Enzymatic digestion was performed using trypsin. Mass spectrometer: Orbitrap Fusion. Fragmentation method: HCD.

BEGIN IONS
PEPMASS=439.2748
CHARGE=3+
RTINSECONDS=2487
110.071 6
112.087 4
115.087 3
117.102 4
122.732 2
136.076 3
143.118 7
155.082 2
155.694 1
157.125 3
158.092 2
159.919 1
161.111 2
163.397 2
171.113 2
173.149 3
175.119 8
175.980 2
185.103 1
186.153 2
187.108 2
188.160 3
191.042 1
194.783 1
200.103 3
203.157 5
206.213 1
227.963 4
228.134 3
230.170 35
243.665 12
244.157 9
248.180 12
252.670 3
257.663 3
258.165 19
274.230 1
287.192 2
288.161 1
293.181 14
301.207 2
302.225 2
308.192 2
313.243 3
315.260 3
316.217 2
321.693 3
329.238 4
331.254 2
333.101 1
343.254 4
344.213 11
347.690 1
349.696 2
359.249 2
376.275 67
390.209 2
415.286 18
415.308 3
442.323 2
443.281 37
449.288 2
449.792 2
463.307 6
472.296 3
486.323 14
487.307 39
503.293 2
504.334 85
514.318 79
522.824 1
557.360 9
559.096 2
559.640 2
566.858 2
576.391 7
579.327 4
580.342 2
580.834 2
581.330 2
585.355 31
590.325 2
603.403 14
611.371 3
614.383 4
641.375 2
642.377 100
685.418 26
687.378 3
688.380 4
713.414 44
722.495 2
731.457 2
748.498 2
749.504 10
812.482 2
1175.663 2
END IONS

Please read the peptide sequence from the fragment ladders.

The precursor ion at m/z 439.2748 carries charge 3+, so its neutral mass is 1314.803 Da.

y-ion series, C-terminus onward, starting at 19.018 (water plus a proton):
y1 376.275: +357.257 = K(+229.16)
y2 504.334: +128.059 = Q
y3 603.403: +99.069 = V
y ion 731.457: +128.054 = a gap that may be Q, or A + G (this step gives no order)
Step from the last y ion to MH+: 584.35 = an unassigned stretch

Here is the b series, read from the N-terminus and starting from a proton (1.007):
b1 287.192: +286.185 = G with the terminal +229.16
b2 344.213: +57.021 = G
b3 443.281: +99.068 = V
b4 514.318: +71.037 = A
b5 585.355: +71.037 = A
b6 642.377: +57.022 = G
b7 713.414: +71.037 = A
b8 812.482: +99.068 = V
Delta mass, final b ion to full peptide (MH+ minus water): 485.32 = a gap that may be K(+229.16) + Q (this step gives no order)

The peptide (+229.16)-GGVAAGAVQK(+229.16) is the match, with a theoretical mass of 1314.803 Da.

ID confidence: confident, 99%
Matched peaks:
376.275 → y1
504.334 → y2
252.670 → y2++
603.403 → y3
731.457 → y5
287.192 → b1
344.213 → b2
443.281 → b3
514.318 → b4
585.355 → b5
642.377 → b6
713.414 → b7
812.482 → b8
359.249 → y1-NH3
486.323 → y2-H2O
487.307 → y2-NH3
244.157 → y2-NH3++
316.217 → a2
415.286 → a3
557.360 → a5
614.383 → a6
685.418 → a7
143.118 → int(VA-CO)
171.113 → int(VA)
200.103 → int(AAG)
228.134 → int(VQ)
230.170 → tag ion